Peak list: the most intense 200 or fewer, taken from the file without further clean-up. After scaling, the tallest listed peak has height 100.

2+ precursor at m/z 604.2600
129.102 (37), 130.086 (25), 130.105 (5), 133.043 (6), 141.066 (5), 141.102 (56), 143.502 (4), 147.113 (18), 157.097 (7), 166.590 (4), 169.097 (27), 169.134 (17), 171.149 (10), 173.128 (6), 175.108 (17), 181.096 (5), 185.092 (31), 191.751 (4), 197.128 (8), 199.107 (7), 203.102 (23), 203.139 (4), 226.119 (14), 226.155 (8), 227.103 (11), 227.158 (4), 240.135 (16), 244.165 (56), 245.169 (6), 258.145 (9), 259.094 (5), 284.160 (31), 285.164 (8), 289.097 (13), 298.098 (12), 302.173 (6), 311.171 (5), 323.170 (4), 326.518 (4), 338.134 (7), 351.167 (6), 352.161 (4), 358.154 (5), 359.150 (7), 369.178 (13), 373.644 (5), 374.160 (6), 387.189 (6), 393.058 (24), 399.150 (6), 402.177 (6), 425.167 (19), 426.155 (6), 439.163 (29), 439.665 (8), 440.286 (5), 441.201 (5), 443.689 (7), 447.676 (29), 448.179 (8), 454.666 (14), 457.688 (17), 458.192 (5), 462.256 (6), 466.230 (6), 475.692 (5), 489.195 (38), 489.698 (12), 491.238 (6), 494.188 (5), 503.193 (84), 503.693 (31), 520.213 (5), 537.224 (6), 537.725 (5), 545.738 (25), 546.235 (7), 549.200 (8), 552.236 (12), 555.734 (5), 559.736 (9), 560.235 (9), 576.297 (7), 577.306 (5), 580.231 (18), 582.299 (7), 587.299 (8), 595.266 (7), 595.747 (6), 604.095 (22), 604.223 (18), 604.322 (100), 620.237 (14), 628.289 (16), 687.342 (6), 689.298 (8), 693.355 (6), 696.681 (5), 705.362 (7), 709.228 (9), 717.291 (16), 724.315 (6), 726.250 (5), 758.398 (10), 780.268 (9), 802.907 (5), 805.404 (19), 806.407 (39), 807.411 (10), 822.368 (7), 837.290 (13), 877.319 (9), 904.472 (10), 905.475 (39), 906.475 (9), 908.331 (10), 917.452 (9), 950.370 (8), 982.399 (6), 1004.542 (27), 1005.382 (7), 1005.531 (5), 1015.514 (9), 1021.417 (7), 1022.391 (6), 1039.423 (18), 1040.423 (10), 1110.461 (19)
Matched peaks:
b9^2+ 503.193
a2 141.102
b9^2+ iso1 503.693
b8^2+ 439.163
b2 169.097
y10 1110.461
b6 580.231
y9 1039.423
b7 717.291
y5 628.289
b3 226.119
AGC[+57.0215] internal 289.097
a6 552.236
y9 iso1 1040.423
b10^2+ 559.736
b10^2+ iso1 560.235
b8 877.319
a7 689.298
b8^2+ iso1 439.665
b7^2+ 359.150
b9 1005.382
y7 822.368
imm C(cam) 133.043
prec-NH3^2+ 595.747
HC[+57.0215]Q internal 426.155
y9-NH3 1022.391
y8 982.399
b9-H2O^2+ 494.188
y10^2+ 555.734
y9^2+ 520.213
y2 203.139
Proposed peptide: PAGC[+57.0215]GHHC[+57.0215]QLA (secure)
Mods: carbamidomethylation on C4 and carbamidomethylation on C8 | Molecular formula: C48H74N18O15S2 | Monoisotopic mass: 1206.5022 Da | Matched intensity: 28% | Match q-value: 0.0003 | Termini: one end was not made by the enzyme | Residues whose order the peaks leave open: G5-H6

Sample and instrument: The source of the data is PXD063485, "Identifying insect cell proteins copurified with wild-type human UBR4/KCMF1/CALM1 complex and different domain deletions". Source species: Trichoplusia ni. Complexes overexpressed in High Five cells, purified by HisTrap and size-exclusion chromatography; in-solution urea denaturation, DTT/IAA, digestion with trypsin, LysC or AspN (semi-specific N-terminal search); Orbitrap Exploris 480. Conditions of this sample: strain: High Five cells; material: purified recombinant human UBR4/KCMF1/CALM1 complex with copurified insect proteins; extract: HisTrap affinity and size-exclusion purification. The peptides result from digestion with trypsin. Measured on Orbitrap Exploris 480 (HCD).